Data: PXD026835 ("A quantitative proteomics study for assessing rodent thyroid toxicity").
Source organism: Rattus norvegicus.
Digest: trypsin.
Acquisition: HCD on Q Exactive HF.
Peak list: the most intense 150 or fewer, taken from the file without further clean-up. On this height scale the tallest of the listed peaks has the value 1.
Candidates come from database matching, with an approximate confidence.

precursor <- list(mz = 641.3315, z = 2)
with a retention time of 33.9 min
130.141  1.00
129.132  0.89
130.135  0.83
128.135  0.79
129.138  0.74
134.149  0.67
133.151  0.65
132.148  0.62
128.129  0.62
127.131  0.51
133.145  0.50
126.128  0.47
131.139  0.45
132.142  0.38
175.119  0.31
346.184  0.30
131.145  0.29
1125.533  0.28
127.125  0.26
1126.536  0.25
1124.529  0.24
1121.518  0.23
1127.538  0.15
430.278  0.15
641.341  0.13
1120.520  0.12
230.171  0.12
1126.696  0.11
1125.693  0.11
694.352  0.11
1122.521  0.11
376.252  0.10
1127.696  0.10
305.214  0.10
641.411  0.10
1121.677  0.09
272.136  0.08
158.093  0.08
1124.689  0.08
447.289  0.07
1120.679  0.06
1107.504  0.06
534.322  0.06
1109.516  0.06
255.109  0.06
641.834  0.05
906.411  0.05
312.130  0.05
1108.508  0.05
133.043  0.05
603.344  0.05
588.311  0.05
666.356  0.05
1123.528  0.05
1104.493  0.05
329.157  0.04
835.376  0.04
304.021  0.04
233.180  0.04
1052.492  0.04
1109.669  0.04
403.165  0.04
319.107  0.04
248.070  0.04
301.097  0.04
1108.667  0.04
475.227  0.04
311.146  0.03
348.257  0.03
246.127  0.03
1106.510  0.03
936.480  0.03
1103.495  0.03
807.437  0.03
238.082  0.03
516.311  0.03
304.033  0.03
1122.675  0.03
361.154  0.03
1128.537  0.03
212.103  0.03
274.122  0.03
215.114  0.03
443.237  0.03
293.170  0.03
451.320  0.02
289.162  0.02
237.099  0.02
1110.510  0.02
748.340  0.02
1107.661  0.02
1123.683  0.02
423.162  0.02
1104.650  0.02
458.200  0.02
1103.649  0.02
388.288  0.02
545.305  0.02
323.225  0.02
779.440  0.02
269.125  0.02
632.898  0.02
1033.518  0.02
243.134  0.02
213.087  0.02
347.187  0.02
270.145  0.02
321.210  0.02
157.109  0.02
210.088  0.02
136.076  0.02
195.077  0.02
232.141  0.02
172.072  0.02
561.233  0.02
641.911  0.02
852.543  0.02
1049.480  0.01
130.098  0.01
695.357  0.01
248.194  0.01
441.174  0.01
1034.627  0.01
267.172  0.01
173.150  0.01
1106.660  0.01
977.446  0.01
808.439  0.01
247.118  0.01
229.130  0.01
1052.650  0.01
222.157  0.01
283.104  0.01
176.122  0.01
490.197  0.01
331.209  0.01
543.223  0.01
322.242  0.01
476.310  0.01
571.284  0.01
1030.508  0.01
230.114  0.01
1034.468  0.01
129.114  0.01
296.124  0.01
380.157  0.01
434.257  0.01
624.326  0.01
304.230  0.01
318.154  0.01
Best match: (tmtpro)-AASC(cam)LEGNR (high, 99%)
Formula: C45[13C]7H89N15[15N]2O18S
Calculated monoisotopic mass: 1280.6468 Da
Intensity explained: 73%
Bond coverage: 8 of 8
Observed mass: 1280.648 Da
Matched peaks:
* 130.141 = reporter
* 129.132 = reporter
* 130.135 = reporter
* 128.135 = reporter
* 129.138 = reporter
* 134.149 = reporter
* 133.151 = reporter
* 132.148 = reporter
* 128.129 = reporter
* 127.131 = reporter
* 133.145 = reporter
* 126.128 = reporter
* 131.139 = reporter
* 132.142 = reporter
* 175.119 = y1
* 346.184 = y3
* 131.145 = reporter
* 127.125 = reporter
* 694.352 = b4
* 376.252 = b1
* 305.214 = whole tag
* 272.136 = y2-NH3
* 158.093 = y1-NH3
* 447.289 = b2
* 534.322 = b3
* 906.411 = y8
* 133.043 = immonium C(cam)
* 588.311 = y5
* 666.356 = a4
* 329.157 = y3-NH3
* 835.376 = y7
* 403.165 = C(cam)LE internal
* 319.107 = ASC(cam) internal
* 301.097 = ASC(cam)-H2O internal
* 475.227 = y4
* 348.257 = a1
* 936.480 = b6
* 807.437 = b5
* 516.311 = b3-H2O
* 361.154 = SC(cam)L internal
* 289.162 = y2
* 748.340 = y6
* 458.200 = y4-NH3
* 779.440 = a5
* 347.187 = y3 isotope
* 157.109 = y1-H2O
* 695.357 = b4 isotope
* 808.439 = b5 isotope
* 176.122 = y1 isotope
* 490.197 = SC(cam)LE internal
* 571.284 = y5-NH3
* 129.114 = immonium R